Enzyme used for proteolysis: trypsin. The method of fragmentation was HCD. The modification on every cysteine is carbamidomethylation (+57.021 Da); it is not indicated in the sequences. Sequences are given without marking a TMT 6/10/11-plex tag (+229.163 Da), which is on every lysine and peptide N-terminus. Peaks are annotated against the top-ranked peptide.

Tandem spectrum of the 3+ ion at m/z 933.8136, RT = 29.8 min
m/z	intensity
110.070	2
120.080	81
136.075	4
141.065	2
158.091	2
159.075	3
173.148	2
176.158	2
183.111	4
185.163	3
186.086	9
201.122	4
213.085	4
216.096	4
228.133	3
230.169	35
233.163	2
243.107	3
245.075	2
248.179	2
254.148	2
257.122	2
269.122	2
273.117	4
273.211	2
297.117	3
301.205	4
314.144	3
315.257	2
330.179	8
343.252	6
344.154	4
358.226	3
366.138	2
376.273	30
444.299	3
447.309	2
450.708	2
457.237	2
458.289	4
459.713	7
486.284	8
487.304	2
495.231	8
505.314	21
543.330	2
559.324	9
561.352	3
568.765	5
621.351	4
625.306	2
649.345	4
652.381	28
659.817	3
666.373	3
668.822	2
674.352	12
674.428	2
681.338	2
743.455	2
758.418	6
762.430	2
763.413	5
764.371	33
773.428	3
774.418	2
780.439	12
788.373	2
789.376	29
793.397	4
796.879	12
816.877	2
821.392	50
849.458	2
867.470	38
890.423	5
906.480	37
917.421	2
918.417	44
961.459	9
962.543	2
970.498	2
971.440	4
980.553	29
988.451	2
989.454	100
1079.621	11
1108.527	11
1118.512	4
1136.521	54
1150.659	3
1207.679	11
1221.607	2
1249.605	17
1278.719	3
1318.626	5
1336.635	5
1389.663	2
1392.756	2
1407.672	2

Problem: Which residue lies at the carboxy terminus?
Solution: The residue is lysine (K).

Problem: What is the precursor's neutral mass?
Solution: Multiplying (m/z − 1.00728) by 3 gives a neutral mass of 2798.419 Da.

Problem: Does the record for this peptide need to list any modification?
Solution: No, none to report.

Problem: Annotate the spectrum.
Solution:
376.273	y1
505.314	y2
652.381	y3
780.439	y4
867.470	y5
980.553	y6
1079.621	y7
1150.659	y8
1207.679	y9
1278.719	y10
1392.756	y11
343.252	b1
444.299	b2
559.324	b3
674.352	b4
789.376	b5
918.417	b6
989.454	b7
1136.521	b8
1249.605	b9
1336.635	b10
1407.672	b11
487.304	y2-18
762.430	y4-18
763.413	y4-17
849.458	y5-18
962.543	y6-18
971.440	b7-18
1118.512	b8-18
1318.626	b10-18
1389.663	b11-18
315.257	a1
890.423	a6
961.459	a7
1108.527	a8
1221.607	a9
141.065	internal SA-18
158.091	internal AN-28
159.075	internal SA
183.111	internal LS-18
186.086	internal AN
201.122	internal LS
216.096	internal SQ
228.133	internal GAV
243.107	internal NAG
245.075	internal DE
257.122	internal ANA
273.117	internal SAN
314.144	internal ANAG
344.154	internal SANA
120.080	imm(F)
230.169	intact tag

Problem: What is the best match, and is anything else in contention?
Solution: LTDDDEAFLSANAGAVLSQFEK
Posterior probability: 0.99

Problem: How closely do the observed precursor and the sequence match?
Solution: We calculate m/z 933.8199, so the error is -6.8 ppm.